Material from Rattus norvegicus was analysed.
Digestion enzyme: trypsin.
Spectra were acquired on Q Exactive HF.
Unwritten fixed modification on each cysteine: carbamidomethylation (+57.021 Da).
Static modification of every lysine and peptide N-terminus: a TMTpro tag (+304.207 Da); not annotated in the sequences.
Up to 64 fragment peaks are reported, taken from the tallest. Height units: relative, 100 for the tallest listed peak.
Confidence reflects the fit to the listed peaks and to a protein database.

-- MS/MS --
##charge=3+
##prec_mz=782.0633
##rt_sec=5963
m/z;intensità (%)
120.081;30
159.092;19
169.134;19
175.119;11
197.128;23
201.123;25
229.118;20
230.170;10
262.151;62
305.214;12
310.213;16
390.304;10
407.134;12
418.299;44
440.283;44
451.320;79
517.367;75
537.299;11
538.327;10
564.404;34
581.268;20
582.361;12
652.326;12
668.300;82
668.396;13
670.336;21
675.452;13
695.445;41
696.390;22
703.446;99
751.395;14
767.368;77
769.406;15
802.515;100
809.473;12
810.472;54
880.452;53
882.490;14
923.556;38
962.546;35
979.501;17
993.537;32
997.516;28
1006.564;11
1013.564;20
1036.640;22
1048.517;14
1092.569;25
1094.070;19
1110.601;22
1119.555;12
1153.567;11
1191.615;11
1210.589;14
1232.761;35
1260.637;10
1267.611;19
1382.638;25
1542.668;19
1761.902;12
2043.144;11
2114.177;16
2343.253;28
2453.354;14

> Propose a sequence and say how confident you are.
IVWVCN[+0.9840]GGCLLVSGFDSR, probability 99%

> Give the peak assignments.
175.119 y1 +R, 262.151 y2 +S, 581.268 y5 +GFD, 668.300 y6 +S, 767.368 y7 +V, 880.452 y8 +L, 993.537 y9 +L, 1153.567 y10 +C, 1210.589 y11 +G, 1267.611 y12 +G, 1382.638 y13 +N[+0.9840], 1542.668 y14 +C, 418.299 b1 +I, 517.367 b2 +V, 703.446 b3 +W, 802.515 b4 +V, 962.546 b5 +C, 1191.615 b8 +N[+0.9840]GG, 390.304 a1, 675.452 a3, 120.081 imm F, 159.092 imm W, 305.214 whole tag